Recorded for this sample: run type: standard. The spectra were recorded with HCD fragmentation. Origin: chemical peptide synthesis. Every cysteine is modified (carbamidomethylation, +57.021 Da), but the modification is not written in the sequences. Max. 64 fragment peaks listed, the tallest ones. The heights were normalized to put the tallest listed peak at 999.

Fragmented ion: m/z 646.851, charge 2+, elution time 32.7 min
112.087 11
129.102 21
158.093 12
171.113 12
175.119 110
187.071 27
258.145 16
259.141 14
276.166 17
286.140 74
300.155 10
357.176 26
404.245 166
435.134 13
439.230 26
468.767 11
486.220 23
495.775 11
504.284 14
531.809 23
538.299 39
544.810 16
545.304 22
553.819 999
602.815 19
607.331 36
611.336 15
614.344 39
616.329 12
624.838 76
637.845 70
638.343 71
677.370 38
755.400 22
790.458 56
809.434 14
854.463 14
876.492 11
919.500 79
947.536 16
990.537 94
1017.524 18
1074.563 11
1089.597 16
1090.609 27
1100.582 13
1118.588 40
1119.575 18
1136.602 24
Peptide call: ADVAELRVYTR 0.99
PTMs: none; Calculated monoisotopic mass: 1291.6884 Da; Share of listed intensity explained: 85%
Assigned peaks:
112.087 imm. R-NH3
158.093 y1-NH3
171.113 internal VA
175.119 y1
187.071 b2
258.145 a3
259.141 y2-NH3
276.166 y2
286.140 b3
300.155 internal VAE
357.176 b4
404.245 y6++
439.230 y3
468.767 y7++
486.220 b5
495.775 y8-NH3++
504.284 y8++
538.299 y4
544.810 y9-H2O++
545.304 y9-NH3++
553.819 y9++
602.815 y10-NH3++
611.336 y10++
637.845 parent-H2O++
638.343 parent-NH3++
677.370 y5-NH3
755.400 b7
790.458 y6-NH3
919.500 y7-NH3
990.537 y8-NH3
1089.597 y9-NH3
1100.582 b10-H2O
1118.588 b10